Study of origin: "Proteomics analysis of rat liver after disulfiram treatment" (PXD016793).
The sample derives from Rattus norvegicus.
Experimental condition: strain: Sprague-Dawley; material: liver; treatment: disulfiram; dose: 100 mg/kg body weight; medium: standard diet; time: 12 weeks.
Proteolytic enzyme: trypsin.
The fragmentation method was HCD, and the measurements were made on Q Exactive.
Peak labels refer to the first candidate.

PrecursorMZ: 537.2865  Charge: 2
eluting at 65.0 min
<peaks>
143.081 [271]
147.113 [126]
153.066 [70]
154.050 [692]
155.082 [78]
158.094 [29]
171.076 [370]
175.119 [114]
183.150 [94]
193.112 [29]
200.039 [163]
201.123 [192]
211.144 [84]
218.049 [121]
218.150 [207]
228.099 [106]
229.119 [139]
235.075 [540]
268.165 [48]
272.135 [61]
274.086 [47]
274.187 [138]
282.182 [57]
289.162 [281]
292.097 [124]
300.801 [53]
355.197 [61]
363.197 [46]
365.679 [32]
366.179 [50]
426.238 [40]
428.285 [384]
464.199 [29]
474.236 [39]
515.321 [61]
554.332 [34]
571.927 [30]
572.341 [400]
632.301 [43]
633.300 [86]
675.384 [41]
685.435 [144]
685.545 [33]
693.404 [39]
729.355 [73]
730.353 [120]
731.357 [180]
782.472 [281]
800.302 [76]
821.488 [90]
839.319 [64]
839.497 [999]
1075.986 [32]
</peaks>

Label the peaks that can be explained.
y9 839.497 | b2 235.075 | y6 572.341 | y4 428.285 | b2-64 171.076 | y8 782.472 | y2 218.150 | y2-17 201.123 | y7 685.435 | y1 147.113 | b3 292.097 | b3-64 228.099 | internal-PL-28 183.150 | y9-18 821.488 | internal-PL 211.144 | internal-GP 155.082 | y5 515.321 | internal-PLGS 355.197 | internal-PLA 282.182 | internal-GPL 268.165 | b3-18 274.086 | y6-18 554.332

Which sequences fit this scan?
SM(+15.99)GPLGSPLAK - 99%

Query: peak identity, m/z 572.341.
Ion: y6. m/z: 572.341. Corresponds to the last 6 residues (GSPLAK), charge 1+.

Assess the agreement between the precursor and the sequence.
Calc. m/z 537.2866, error -0.2 ppm.

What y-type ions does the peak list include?
y1, y2, y4, y5, y6, y7, y8 and y9.

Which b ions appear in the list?
b2 and b3.